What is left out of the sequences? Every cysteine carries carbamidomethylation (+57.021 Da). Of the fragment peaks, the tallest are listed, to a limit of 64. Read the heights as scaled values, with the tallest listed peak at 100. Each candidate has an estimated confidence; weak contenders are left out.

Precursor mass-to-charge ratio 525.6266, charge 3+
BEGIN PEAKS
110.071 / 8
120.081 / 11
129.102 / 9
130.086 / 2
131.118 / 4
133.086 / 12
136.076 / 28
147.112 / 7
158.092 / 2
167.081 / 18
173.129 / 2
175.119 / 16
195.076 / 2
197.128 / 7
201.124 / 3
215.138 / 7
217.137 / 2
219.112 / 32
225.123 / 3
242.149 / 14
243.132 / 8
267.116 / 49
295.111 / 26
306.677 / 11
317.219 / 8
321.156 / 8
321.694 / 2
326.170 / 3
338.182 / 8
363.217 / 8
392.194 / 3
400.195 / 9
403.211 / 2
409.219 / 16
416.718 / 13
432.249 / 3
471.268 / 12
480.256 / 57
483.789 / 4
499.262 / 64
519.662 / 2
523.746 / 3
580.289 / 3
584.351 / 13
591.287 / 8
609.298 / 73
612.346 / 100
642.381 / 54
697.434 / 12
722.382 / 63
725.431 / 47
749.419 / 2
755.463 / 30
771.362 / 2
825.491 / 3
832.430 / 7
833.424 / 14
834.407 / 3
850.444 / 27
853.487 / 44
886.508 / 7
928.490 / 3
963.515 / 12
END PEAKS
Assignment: RENVLLQLEAAYR - 0.99
Modifications: none
Mass error: +0.2 ppm
Bond coverage: 10 of 12
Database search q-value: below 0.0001
Protein: ATP synthase subunit b (NEZAVI_LOCUS11352, A0A9P0HHE3)
Measured neutral mass: 1573.858 Da
Residues whose order the peaks leave open: R1-N3
Identified fragments: 136.08 is Y immonium; 158.09 is y1-NH3; 175.12 is y1; 215.14 is internal-LE-CO; 225.12 is internal-LE-H2O; 242.15 is internal-LQ; 243.13 is internal-LE; 306.68 is b5 2+; 321.16 is y2-NH3; 338.18 is y2; 363.22 is b6 2+; 392.19 is y3-NH3; 400.20 is b3; 409.22 is y3; 416.72 is y7-H2O 2+; 471.27 is a4; 480.26 is y4; 483.79 is b8 2+; 499.26 is b4; 584.35 is a5; 591.29 is y5-H2O; 609.30 is y5; 612.35 is b5; 697.43 is a6; 722.38 is y6; 725.43 is b6; 825.49 is a7; 832.43 is y7-H2O; 850.44 is y7; 853.49 is b7

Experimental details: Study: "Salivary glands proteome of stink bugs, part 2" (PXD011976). The sample was sourced from Nezara viridula. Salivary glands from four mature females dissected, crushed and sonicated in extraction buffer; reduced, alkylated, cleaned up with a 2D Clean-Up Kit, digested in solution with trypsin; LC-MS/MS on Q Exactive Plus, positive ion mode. Conditions of this sample: material: salivary glands; sex and stage: mature female; extract: soluble protein extract, trypsin digest. Proteins were proteolysed with trypsin. Measurements were performed with Q Exactive Plus as the instrument.